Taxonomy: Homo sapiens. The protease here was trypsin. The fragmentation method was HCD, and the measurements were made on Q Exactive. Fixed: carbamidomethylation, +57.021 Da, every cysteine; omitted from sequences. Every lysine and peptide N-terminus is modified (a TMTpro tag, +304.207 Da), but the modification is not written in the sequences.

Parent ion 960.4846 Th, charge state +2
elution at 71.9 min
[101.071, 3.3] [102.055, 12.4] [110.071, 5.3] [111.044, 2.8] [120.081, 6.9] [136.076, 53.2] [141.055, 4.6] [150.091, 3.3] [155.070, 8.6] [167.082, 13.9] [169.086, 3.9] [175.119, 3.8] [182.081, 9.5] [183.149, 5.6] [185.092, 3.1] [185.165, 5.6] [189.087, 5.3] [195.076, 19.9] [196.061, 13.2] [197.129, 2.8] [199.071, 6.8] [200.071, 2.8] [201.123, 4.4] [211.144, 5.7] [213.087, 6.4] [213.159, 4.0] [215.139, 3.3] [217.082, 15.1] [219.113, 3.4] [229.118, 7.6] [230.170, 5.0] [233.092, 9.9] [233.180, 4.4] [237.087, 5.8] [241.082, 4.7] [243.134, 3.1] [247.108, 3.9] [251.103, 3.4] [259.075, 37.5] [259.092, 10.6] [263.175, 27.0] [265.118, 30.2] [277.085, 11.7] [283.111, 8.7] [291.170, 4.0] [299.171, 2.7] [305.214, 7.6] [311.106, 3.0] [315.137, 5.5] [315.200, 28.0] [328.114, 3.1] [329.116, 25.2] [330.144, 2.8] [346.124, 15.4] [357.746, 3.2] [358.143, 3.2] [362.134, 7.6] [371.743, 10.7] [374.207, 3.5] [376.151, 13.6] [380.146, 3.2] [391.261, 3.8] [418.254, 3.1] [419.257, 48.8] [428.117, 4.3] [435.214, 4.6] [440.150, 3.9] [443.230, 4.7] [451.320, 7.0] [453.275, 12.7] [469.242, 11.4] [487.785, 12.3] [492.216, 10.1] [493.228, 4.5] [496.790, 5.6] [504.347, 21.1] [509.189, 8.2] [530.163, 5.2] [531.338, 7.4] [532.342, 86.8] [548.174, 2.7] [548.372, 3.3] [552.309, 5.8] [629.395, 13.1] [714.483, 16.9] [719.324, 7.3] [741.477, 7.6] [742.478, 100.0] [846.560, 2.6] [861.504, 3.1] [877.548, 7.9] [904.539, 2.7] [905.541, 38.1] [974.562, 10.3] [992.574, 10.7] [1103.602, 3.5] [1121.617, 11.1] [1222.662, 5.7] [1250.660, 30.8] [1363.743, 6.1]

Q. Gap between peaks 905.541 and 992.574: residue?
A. Observed 87.033, residue mass 87.032, matched to serine (S).

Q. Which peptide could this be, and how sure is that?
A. NLPIYSEEIVEM(+15.99)Y (prob. 99%)

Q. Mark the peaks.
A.
imm E 102.055
imm Y 136.076
y1 182.081
internal LP-CO 183.149
internal IV-CO 185.165
internal SE-CO 189.087
internal SE-H2O 199.071
internal VE-CO 201.123
internal LP 211.144
internal IV 213.159
internal EI-CO 215.139
internal SE 217.082
internal VE 229.118
internal YS-H2O 233.092
internal EE-H2O 241.082
internal EI 243.134
internal YS 251.103
internal EM(+15.99)-H2O 259.075
internal EE 259.092
y2-CH4SO 265.118
internal EM(+15.99) 277.085
whole tag 305.214
y2-H2O 311.106
internal SEE-H2O 328.114
y2 329.116
internal SEE 346.124
internal VEM(+15.99)-H2O 358.143
internal YSE-H2O 362.134
internal PIY 374.207
internal VEM(+15.99) 376.151
internal YSE 380.146
a1 391.261
b1 419.257
y3-H2O 440.150
y4-CH4SO 493.228
a2 504.347
internal YSEE 509.189
b2 532.342
b3 629.395
a4 714.483
internal PIYSEE 719.324
b4 742.478
a5 877.548
b5 905.541
b6-H2O 974.562
b6 992.574
b7-H2O 1103.602
b7 1121.617
a8 1222.662
b8 1250.660
b9 1363.743

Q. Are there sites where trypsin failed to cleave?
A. Missed sites: 0.

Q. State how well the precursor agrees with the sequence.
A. Expected m/z 960.4852; deviation -0.6 ppm.

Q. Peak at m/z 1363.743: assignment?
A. m/z 1363.743 is due to b9, that is, the first 9 residues (NLPIYSEEI), charge 1+.

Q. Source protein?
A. Myosin-9 (MYH9, P35579), residues 126 to 138.